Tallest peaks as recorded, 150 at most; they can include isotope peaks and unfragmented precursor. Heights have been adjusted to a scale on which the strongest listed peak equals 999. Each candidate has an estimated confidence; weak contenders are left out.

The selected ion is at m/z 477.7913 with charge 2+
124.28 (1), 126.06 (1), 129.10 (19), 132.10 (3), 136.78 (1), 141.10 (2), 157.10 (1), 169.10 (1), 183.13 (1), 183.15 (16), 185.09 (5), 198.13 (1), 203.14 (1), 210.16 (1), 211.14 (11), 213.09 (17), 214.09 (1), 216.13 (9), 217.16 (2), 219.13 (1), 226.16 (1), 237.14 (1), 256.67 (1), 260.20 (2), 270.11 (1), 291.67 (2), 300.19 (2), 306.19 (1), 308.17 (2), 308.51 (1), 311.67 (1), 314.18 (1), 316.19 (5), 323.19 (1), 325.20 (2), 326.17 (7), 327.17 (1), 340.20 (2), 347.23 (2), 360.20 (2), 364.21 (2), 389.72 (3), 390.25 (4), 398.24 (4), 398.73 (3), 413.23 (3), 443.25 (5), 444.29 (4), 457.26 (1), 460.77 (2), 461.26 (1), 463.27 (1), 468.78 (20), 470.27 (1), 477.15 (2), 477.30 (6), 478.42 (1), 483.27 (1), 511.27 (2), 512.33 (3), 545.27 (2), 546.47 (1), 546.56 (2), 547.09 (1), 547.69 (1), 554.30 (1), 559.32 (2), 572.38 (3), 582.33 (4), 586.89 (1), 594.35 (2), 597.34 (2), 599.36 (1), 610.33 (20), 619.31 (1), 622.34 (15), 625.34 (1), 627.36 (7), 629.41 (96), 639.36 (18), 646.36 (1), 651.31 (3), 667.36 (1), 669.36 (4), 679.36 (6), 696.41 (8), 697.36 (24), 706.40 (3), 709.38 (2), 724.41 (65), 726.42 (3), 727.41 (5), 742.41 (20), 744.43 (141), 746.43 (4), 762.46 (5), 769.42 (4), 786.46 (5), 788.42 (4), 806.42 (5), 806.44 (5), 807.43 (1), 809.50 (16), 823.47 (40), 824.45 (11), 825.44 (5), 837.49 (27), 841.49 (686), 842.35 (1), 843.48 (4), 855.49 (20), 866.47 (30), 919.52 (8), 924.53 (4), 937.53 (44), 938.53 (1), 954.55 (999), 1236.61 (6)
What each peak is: [(217.16, "y2 +VV"), (444.29, "y4 +RA"), (572.38, "y5 +K"), (629.41, "y6 +G"), (744.43, "y7 +D"), (841.49, "y8 +P"), (211.14, "b2 +LP"), (326.17, "b3 +D"), (837.49, "b8"), (726.42, "y7-H2O"), (727.41, "y7-NH3"), (364.21, "y7-NH3^2+"), (824.45, "y8-NH3"), (183.15, "a2"), (809.50, "a8"), (468.78, "p-H2O^2+"), (213.09, "int PD"), (270.11, "int PDG"), (554.30, "int PDGKR"), (625.34, "int PDGKRA"), (214.09, "int PD isotope"), (327.17, "b3 isotope")]
Ranked matches:
1) LPDGKRAVV, probability 0.99
Monoisotopic mass: 953.5658 Da
Mass error: +2.3 ppm
Intensity explained: 41%
Cleavages seen: 7 of 8
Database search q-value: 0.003
From protein: Angio-associated migratory cell protein (AAMP, Q13685)
Residues: 224-232
Species: Homo sapiens
Measured neutral mass: 953.568 Da

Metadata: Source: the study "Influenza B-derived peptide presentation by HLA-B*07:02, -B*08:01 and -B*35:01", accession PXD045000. The biological source of the sample is Homo sapiens. Conditions of this sample: strain: C1R.B*07:02; material: B-lymphoblastoid cells; genotype: transfected with HLA-B*07:02; treatment: uninfected; extract: HLA class I peptides immunopurified with W6/32 antibody; fraction: pool 9. The samples were not digested with a protease. Spectra from Q Exactive.